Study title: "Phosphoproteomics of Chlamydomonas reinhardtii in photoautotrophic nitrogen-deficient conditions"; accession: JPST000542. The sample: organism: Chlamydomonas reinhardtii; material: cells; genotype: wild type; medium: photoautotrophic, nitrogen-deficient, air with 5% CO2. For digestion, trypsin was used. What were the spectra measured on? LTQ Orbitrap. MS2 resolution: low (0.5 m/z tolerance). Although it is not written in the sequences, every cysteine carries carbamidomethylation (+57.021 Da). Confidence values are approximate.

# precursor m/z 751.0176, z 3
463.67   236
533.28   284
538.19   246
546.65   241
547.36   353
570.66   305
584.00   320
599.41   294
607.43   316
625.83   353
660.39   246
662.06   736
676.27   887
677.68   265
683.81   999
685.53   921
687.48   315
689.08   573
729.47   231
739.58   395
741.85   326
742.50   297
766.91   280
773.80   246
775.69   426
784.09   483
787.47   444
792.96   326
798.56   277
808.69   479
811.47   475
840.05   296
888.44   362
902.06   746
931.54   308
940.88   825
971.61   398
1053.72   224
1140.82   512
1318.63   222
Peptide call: (pyro)-QARLS(ph)PAPGQAGATASGEDLYK (90%)
Modifications: cyclisation to pyroglutamate on the N-terminus and phosphorylation on S5; Molecular formula: C93H148N27O36P; Calculated mass: 2250.0318 Da; Mass error: -0.4 ppm; Measured neutral mass: 2250.031 Da; Order not shown by the fragments: Q1-A7, P8-A11, A13-T14, S16-G17, D19-K22
Peak labels: 538.19 is y4; 811.47 is y7 +SGE; 787.47 is b7; 570.66 is b11²⁺; 599.41 is b12²⁺ +G; 685.53 is b14²⁺ +AT; 792.96 is b17²⁺ +ASG; 808.69 is b18-H3PO4²⁺; 971.61 is b20²⁺ or b10-H3PO4